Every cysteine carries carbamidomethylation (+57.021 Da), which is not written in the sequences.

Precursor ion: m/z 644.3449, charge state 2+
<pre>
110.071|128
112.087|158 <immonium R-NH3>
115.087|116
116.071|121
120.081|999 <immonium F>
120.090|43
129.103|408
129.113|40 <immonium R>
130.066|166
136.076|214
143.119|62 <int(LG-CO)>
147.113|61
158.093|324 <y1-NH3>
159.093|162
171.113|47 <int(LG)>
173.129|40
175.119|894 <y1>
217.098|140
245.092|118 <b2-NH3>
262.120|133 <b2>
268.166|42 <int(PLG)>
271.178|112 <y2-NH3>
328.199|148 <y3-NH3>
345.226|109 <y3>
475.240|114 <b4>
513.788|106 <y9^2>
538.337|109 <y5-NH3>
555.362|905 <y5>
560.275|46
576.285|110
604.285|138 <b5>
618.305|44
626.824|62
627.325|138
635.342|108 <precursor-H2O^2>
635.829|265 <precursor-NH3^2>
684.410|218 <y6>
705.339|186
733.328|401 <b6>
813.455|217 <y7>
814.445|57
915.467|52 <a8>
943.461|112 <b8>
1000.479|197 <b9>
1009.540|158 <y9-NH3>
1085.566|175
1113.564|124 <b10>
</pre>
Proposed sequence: FNGREEPLGLR
Posterior probability: 0.99
Also possible: none found
Calculated mass: 1286.6731 Da | Matched intensity: 73% | Cleavages seen: 7 of 10 | Neutral mass: 1286.675 Da | Stretches of unproven order: F1-N2, G3-R4, P7-L8

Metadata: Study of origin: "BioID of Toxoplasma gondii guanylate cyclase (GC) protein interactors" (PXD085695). Source organism: Toxoplasma gondii RH. The study looks for proteins that interact with the Toxoplasma gondii guanylate cyclase (GC) complex using BioID proximity labeling. Tachyzoites expressing endogenously tagged GC-BirA-3HA and parental untagged tachyzoites were labeled with biotin, and biotinylated proteins were captured on streptavidin beads and identified by LC-MS/MS, with two biological replicates per line. Recorded for this sample: strain: RH; material: tachyzoites (purified from human foreskin fibroblasts); treatment: biotin 160 µM; time: 18 h; medium: D10 medium on human foreskin fibroblasts; extract: streptavidin pull-down of biotinylated proteins, on-bead trypsin digest. Digest: trypsin. The data come from Q Exactive.